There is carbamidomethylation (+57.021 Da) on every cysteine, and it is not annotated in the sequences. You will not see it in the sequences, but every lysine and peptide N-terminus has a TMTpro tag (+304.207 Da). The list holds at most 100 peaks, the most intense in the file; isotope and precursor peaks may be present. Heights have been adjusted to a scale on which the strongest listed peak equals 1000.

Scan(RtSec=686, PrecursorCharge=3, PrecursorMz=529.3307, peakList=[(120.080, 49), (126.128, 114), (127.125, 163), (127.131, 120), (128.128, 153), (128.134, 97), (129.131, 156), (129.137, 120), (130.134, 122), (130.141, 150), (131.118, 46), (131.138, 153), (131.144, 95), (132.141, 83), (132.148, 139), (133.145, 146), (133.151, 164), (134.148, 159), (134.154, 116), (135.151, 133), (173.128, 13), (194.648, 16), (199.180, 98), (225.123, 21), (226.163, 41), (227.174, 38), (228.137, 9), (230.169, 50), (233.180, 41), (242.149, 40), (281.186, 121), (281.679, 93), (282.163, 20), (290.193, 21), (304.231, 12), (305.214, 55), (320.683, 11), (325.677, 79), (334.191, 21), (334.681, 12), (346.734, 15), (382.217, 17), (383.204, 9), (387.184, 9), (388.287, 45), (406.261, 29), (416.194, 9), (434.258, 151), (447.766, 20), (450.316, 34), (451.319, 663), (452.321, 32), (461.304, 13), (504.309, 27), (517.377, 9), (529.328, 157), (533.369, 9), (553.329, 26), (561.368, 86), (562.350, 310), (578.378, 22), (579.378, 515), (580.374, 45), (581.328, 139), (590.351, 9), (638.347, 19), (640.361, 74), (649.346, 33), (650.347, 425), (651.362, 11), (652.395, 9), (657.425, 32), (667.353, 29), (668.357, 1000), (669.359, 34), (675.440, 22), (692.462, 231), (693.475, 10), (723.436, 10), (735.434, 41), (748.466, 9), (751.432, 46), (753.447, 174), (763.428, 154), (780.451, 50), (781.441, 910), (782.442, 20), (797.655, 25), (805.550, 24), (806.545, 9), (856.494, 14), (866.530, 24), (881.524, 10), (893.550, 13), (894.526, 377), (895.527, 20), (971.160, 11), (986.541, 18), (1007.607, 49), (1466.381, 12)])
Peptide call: EFSILLQK
Confidence in the match: 99%
Modifications: only the fixed ones
Calculated monoisotopic mass: 1584.9736 Da
Precursor error: -2.1 ppm
Share of listed intensity explained: 88%
Bonds covered: 7 of 7
Source protein: Dystonin (DST, Q03001)
Residues: 5292-5299
Residues the ladder does not order: none
Interpreted peaks: 120.080 = imm F; 126.128 = tag reporter; 127.125 = tag reporter; 127.131 = tag reporter; 128.128 = tag reporter; 128.134 = tag reporter; 129.131 = tag reporter; 129.137 = tag reporter; 130.134 = tag reporter; 130.141 = tag reporter; 131.138 = tag reporter; 131.144 = tag reporter; 132.141 = tag reporter; 132.148 = tag reporter; 133.145 = tag reporter; 133.151 = tag reporter; 134.148 = tag reporter; 134.154 = tag reporter; 135.151 = tag reporter; 199.180 = internal IL-CO; 226.163 = y1 2+; 227.174 = internal IL; 242.149 = internal LQ; 281.679 = y2-NH3 2+; 290.193 = y2 2+; 305.214 = tag ion; 346.734 = y3 2+; 406.261 = a1; 434.258 = b1; 451.319 = y1; 452.321 = y1 M+1; 529.328 = precursor 3+; 553.329 = a2; 561.368 = y2-H2O; 562.350 = y2-NH3; 579.378 = y2; 581.328 = b2; 640.361 = a3; 650.347 = b3-H2O; 668.357 = b3; 669.359 = b3 M+1; 675.440 = y3-NH3; 692.462 = y3; 753.447 = a4; 763.428 = b4-H2O; 781.441 = b4; 782.442 = b4 M+1; 805.550 = y4; 866.530 = a5; 894.526 = b5; 895.527 = b5 M+1; 1007.607 = b6

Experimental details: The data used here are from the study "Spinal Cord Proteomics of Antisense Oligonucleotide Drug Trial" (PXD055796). The sample was prepared from Homo sapiens. For digestion, trypsin was used. Tandem mass spectra were obtained on Orbitrap Astral by means of HCD fragmentation.